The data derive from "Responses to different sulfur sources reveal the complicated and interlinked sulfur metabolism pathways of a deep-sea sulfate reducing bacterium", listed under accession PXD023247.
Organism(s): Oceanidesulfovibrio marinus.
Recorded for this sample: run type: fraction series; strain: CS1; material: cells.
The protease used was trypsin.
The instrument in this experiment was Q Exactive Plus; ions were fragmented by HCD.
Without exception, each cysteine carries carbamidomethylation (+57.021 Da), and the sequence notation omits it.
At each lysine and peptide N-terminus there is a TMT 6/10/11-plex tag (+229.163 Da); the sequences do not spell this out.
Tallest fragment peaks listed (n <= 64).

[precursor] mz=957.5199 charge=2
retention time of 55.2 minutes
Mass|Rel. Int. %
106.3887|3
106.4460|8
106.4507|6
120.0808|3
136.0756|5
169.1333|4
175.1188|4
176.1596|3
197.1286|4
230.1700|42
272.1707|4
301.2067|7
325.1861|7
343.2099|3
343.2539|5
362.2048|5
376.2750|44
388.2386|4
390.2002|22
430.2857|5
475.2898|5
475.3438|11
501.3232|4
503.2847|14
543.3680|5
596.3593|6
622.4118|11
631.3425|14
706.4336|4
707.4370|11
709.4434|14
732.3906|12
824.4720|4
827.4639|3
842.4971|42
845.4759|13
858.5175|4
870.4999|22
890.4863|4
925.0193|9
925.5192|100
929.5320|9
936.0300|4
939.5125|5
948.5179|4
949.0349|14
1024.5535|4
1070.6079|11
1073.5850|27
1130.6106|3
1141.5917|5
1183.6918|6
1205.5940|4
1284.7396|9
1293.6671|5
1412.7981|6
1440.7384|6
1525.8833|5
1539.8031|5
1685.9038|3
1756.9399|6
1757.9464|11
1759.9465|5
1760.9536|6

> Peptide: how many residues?
Number of residues: 13.

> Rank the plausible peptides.
ASLM(ox)ELAEDLGYK (very high)

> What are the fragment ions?
136.08: immonium Y; 230.17: cleaved tag; 301.21: b1; 376.28: y1; 388.24: b2; 501.32: b3; 596.36: y3; 709.44: y4; 824.47: y5; 890.49: b6; 925.52: precursor-64^2+; 948.52: precursor-18^2+; 1024.55: y7; 1141.59: b9-64; 1205.59: b9
Probable second peptide in the scan: CIQTLIDGYFVK, charge 2, m/z 958.04; its peaks: 475.34: y2; 503.28: b2; 622.41: y3; 631.34: b3; 732.39: b4; 842.50: y5; 845.48: b5; 1070.61: y7; 1073.59: b7; 1130.61: b8; 1183.69: y8; 1284.74: y9; 1293.67: b9; 1412.80: y10; 1440.74: b10; 1525.88: y11; 1539.80: b11